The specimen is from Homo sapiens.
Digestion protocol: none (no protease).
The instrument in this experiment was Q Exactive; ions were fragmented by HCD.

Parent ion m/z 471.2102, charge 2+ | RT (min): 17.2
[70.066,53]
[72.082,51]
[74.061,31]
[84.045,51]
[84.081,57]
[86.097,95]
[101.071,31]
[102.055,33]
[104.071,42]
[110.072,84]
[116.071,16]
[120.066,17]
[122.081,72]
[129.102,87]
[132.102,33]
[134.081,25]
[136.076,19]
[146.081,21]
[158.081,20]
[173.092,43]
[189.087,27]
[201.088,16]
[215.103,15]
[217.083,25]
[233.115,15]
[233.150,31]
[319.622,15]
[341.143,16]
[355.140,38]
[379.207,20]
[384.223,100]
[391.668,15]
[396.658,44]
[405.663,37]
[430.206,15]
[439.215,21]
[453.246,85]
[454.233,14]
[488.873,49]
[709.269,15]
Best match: SEHHM(+15.99)ATL (prob. 98%)
Chemical formula: C38H60N12O14S; Theoretical neutral mass: 940.4073 Da; Intensity explained: 39%; Bond coverage: 4 of 7; From protein: E3 ubiquitin-protein ligase UBR4 (UBR4, Q5T4S7); Protein positions: 679-686; Species: Homo sapiens
Fragment annotation:
132.102 y1
233.150 y2
217.083 b2
319.622 b5(2+)
709.269 b6
355.140 b6(2+)
405.663 b7(2+)
396.658 b7-H2O(2+)
189.087 a2
439.215 p-CH4SO(2+)
74.061 imm T
84.045 imm E-H2O
86.097 imm L/I
102.055 imm E
110.072 imm H